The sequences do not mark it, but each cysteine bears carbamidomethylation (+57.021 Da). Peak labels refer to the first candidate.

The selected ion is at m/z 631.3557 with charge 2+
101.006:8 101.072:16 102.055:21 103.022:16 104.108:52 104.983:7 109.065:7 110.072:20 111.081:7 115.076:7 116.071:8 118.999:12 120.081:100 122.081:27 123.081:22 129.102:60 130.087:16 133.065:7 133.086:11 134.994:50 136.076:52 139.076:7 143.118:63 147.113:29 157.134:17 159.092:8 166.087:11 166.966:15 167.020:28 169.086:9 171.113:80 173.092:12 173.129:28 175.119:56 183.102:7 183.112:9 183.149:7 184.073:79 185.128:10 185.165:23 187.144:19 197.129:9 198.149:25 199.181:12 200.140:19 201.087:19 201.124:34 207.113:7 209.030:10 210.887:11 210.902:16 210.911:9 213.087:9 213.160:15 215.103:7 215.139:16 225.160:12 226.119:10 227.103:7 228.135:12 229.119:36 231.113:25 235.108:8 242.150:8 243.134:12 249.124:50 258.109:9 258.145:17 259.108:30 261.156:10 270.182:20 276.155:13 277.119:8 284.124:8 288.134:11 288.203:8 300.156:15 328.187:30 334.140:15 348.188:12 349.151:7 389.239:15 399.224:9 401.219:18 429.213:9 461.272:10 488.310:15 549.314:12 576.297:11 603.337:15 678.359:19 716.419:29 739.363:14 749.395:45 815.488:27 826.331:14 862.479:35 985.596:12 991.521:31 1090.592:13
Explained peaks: 147.11 (y1 +K), 276.16 (y2 +E), 389.24 (y3 +L), 488.31 (y4 +V), 603.34 (y5 +D), 716.42 (y6 +I), 815.49 (y7 +V), 985.60 (y9 +GL), 277.12 (b2 +EF), 334.14 (b3 +G), 129.10 (y1-H2O), 130.09 (y1-NH3), 258.15 (y2-H2O), 259.11 (b2-H2O), 429.21 (b4-H2O), 102.06 (a1), 249.12 (a2), 328.19 (internal VID), 120.08 (Imm-F)
Hits:
* EFGLVIDVLEK 99%
Calculated monoisotopic mass: 1260.6966 Da; Error: +0.2 ppm; Species: Macrostomum lignano
Further peaks fit a co-eluting peptide: VAVEIAEQFVR (2+, m/z 630.85): 171.11 (b2), 175.12 (y1), 270.18 (b3), 399.22 (b4), 549.31 (y4), 678.36 (y5), 749.40 (y6), 862.48 (y7), 991.52 (y8), 1090.59 (y9)

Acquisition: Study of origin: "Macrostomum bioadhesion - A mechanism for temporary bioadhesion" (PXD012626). The sample was obtained from Macrostomum lignano. Protein digestion was performed with trypsin. The measurements used Q Exactive as the mass spectrometer and HCD for fragmentation.